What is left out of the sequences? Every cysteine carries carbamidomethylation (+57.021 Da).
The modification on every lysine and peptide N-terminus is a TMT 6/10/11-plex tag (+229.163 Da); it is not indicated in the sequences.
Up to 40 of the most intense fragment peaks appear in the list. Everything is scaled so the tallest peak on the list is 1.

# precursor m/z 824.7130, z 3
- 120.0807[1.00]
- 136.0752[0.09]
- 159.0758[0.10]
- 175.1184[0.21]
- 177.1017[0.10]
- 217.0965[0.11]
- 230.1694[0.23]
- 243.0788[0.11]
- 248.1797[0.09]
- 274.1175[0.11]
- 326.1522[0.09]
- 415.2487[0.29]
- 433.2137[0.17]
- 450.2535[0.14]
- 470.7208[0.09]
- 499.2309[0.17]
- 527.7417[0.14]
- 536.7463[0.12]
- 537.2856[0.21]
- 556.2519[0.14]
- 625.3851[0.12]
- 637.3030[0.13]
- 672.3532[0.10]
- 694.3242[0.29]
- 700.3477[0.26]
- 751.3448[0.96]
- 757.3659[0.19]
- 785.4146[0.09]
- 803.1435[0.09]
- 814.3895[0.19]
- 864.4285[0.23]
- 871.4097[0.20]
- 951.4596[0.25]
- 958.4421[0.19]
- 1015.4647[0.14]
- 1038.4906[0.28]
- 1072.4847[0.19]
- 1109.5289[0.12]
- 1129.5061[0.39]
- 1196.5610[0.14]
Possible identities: {"GYSYGGGSGGGFSASSLGGGFGGGSR": 0.99}
Modified residues: only the fixed ones | Theoretical neutral mass: 2471.1305 Da | Precursor mass error: -5.4 ppm | Intensity explained: 78% | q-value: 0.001 | From protein: Keratin, type I cytoskeletal 9 (KRT9, P35527) | Protein positions: 70-95 | Protein's organism: Homo sapiens | Observed mass: 2471.117 Da | Cleavage: one end was not made by the enzyme
Annotation: y1 = 175.12, y5 = 433.21, y7 = 637.30, y8 = 694.32, y9 = 751.34, y10 = 864.43, y11 = 951.46, y12 = 1038.49, y13 = 1109.53, y14 = 1196.56, b2 = 450.25, b3 = 537.29, b4 = 700.35, b5 = 757.37, b6 = 814.39, b7 = 871.41, b8 = 958.44, b9 = 1015.46, b10 = 1072.48, b11 = 1129.51, a4 = 672.35, SA internal = 159.08, imm F = 120.08, imm Y = 136.08, tag ion = 230.17

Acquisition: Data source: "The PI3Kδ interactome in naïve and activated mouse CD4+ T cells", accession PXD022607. The sample originates from Mus musculus. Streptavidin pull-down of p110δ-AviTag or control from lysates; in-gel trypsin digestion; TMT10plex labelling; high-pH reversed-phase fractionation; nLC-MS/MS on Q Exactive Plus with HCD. Conditions of this sample: material: CD4+ T cell blasts; extract: streptavidin affinity purification; mixed: p110δ-AviTag vs control pull-down, unstimulated vs TCR-stimulated. Enzyme: trypsin. Fragmentation was carried out by HCD, with Q Exactive Plus as the instrument.